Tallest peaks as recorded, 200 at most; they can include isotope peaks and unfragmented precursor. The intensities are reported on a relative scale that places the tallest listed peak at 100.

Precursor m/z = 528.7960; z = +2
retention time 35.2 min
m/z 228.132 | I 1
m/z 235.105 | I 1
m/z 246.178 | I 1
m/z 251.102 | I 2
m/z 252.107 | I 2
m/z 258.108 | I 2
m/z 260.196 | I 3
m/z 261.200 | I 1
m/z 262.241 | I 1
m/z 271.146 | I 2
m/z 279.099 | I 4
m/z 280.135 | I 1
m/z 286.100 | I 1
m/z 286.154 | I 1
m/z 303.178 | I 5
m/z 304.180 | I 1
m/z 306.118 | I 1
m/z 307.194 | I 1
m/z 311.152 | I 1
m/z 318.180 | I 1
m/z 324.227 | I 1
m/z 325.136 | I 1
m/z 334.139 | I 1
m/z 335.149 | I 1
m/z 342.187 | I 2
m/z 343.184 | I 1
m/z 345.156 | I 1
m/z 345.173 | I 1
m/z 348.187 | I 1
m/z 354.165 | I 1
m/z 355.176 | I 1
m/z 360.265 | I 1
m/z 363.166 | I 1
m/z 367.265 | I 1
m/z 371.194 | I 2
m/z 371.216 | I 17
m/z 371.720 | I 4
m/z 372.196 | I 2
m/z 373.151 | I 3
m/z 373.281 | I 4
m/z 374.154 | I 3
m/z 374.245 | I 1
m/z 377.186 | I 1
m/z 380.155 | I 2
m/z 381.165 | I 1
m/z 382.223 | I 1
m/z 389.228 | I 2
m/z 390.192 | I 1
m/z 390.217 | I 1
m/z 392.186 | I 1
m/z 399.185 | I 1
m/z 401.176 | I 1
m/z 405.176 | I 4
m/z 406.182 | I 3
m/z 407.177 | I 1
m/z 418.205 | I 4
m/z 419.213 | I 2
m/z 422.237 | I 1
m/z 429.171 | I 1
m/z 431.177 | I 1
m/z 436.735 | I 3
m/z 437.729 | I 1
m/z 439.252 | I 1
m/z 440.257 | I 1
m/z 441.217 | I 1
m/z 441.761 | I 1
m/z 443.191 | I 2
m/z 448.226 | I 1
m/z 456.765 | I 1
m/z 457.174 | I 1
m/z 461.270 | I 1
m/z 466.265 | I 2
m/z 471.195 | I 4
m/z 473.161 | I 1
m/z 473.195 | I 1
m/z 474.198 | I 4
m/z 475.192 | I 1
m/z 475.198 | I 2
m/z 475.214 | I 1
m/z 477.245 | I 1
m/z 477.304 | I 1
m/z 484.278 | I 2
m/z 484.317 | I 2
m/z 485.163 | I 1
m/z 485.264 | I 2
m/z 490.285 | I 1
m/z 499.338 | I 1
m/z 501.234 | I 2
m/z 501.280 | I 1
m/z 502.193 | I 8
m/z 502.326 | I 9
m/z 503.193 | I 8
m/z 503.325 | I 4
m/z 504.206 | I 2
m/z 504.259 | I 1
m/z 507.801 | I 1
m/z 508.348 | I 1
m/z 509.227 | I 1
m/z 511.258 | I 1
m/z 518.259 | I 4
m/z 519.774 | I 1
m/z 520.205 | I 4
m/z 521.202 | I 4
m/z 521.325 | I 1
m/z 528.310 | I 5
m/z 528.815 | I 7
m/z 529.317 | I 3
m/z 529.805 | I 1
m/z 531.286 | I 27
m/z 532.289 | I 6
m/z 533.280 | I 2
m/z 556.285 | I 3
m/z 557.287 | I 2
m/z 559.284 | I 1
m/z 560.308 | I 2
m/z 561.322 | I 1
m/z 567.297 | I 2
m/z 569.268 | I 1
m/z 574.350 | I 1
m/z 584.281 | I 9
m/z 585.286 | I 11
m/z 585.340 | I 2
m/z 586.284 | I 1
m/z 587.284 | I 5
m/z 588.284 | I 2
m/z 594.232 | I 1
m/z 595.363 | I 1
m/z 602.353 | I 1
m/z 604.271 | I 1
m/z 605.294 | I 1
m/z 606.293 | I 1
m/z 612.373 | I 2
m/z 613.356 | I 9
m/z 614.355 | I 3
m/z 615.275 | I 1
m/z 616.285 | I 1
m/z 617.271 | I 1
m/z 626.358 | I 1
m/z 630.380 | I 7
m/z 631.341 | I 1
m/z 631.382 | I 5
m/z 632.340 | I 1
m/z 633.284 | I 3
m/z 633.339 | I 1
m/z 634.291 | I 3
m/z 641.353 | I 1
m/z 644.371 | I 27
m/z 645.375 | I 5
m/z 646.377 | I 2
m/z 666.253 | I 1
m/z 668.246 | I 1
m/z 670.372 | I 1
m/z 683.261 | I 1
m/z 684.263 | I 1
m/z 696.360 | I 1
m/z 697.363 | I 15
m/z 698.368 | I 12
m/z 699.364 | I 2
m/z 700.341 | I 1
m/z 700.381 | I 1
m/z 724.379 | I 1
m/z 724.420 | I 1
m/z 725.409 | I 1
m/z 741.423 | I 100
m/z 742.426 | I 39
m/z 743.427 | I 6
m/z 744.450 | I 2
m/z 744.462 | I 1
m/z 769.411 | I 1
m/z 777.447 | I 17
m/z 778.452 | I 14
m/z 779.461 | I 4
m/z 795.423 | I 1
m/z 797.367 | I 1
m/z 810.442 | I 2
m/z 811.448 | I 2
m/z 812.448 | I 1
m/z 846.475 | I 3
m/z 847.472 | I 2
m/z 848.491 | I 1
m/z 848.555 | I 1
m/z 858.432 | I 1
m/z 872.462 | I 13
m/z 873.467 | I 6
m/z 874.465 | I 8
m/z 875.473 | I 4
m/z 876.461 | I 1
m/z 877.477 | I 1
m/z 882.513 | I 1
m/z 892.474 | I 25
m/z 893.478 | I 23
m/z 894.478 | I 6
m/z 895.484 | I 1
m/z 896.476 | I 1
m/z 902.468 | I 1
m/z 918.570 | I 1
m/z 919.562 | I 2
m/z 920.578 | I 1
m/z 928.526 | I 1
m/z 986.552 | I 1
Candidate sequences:
- ALMPLIDGAR [firm, 99%]
PTMs: none | Chemical formula: C46H81N13O13S | Calculated monoisotopic mass: 1055.5798 Da | Precursor mass error: -2.2 ppm | Backbone bonds with an ion: 6 of 9 | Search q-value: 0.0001 | Measured neutral mass: 1055.577 Da
Assignments: y7 (741.423), y7 isotope (742.426), y6 (644.371), y5 (531.286), y7++ (371.216), y8 (872.462), y5 isotope (532.289), y8 isotope (873.467), y7 2nd isotope (743.427), y6 isotope (645.375), y3 (303.178), y7++ isotope (371.720), y4 (418.205), y8++ (436.735), y6 2nd isotope (646.377), y6-H2O (626.358), PLI internal (324.227), PLID internal (439.252), y4-NH3 (401.176), y3 isotope (304.180), y3-NH3 (286.154)
Probably mixed in: HADFLILVK, 2+, precursor 528.31. Ions: y2 (246.178), b4 (471.195), b5 (584.281), b6 (697.363), y8 (918.570)

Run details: The analysed material came from Flavobacterium sp. F52. Enzyme: trypsin. The spectra were recorded on Orbitrap Fusion.